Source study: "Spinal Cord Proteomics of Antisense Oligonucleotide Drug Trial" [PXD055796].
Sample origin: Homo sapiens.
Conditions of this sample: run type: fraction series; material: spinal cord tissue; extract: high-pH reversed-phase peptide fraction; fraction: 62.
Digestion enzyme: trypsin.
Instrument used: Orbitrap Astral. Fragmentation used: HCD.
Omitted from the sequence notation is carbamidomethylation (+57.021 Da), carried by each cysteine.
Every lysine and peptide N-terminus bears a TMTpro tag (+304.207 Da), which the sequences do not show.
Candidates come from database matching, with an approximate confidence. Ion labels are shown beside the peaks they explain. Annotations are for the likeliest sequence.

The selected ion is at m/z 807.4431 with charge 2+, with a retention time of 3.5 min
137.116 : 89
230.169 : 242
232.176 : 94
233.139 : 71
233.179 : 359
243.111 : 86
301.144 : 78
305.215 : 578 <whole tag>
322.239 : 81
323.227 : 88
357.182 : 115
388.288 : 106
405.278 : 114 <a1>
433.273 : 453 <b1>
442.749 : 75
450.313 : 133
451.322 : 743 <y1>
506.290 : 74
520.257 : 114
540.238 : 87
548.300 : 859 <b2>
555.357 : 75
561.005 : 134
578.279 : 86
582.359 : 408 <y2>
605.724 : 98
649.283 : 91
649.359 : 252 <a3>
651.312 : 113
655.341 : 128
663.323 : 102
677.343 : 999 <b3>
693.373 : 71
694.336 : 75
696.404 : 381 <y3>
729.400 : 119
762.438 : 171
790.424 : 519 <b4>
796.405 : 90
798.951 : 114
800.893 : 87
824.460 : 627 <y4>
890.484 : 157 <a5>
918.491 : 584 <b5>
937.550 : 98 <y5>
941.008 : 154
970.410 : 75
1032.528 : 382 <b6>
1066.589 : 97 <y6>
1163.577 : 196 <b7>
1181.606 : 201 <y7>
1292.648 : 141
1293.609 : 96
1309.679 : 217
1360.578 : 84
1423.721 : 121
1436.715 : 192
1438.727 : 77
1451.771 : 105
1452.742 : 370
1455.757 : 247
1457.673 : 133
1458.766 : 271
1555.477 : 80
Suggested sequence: QDEIQNMK (confidence 99%)
Formula: C56[13C]14H118N14[15N]4O22S
Theoretical neutral mass: 1612.8740 Da
Error: -1.4 ppm
Explained intensity: 57%
Bonds covered: 7 of 7
Protein match: Vimentin (VIM, P08670)
Taxon: Homo sapiens
Peptide ends: one end was not made by the enzyme
Order not shown by the fragments: none